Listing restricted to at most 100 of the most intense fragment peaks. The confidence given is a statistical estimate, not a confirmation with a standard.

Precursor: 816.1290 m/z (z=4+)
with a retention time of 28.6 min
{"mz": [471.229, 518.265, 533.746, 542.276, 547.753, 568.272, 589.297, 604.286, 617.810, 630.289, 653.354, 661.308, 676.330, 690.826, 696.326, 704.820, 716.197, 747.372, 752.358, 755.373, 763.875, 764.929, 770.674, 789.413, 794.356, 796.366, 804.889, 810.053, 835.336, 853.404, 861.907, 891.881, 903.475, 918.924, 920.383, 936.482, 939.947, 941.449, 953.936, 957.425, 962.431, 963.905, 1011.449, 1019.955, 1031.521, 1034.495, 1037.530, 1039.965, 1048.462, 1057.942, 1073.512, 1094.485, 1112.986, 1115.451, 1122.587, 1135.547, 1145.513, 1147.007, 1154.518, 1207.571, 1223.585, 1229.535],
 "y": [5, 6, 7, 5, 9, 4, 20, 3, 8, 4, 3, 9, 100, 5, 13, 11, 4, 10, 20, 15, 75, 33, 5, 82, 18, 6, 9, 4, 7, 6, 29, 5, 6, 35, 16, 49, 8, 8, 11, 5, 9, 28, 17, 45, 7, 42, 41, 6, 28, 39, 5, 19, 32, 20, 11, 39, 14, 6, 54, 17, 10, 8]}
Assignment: VYAHAHDYHINSISNNSDGETFISADDLR (0.99)
Molecular formula: C140H205N41O50; Error: +3.4 ppm; Share of listed intensity explained: 61%; Neutral mass: 3260.487 Da; Residues whose order the peaks leave open: V1-H4, H6-D7, I13-S14, D26-R29
Assignments: 471.23 -> b(4) | 518.27 -> y(4) | 542.28 -> b(5) | 547.75 -> b(9)++ | 589.30 -> y(5) | 604.29 -> b(10)++ | 661.31 -> b(11)++ | 676.33 -> y(6) | 704.82 -> b(12)++ | 752.36 -> b(13)-H2O++ | 789.41 -> y(7) | 794.36 -> b(7) | 796.37 -> b(14)-NH3++ | 804.89 -> b(14)++ | 853.40 -> b(15)-NH3++ | 861.91 -> b(15)++ | 918.92 -> b(16)++ | 936.48 -> y(8) | 953.94 -> b(17)-NH3++ | 957.43 -> b(8) | 962.43 -> b(17)++ | 1011.45 -> b(18)-NH3++ | 1019.96 -> b(18)++ | 1037.53 -> y(9) | 1039.97 -> b(19)-NH3++ | 1048.46 -> b(19)++ | 1094.49 -> b(9) | 1112.99 -> b(20)++ | 1154.52 -> b(21)-H2O++ | 1207.57 -> b(10) | 1223.59 -> y(11)

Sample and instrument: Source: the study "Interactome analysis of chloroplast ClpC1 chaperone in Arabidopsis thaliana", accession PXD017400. Sample organism: Arabidopsis thaliana. Sample details: material: rosette leaf, StrepTactin affinity eluate. The sample was digested using trypsin. Spectra from Q Exactive.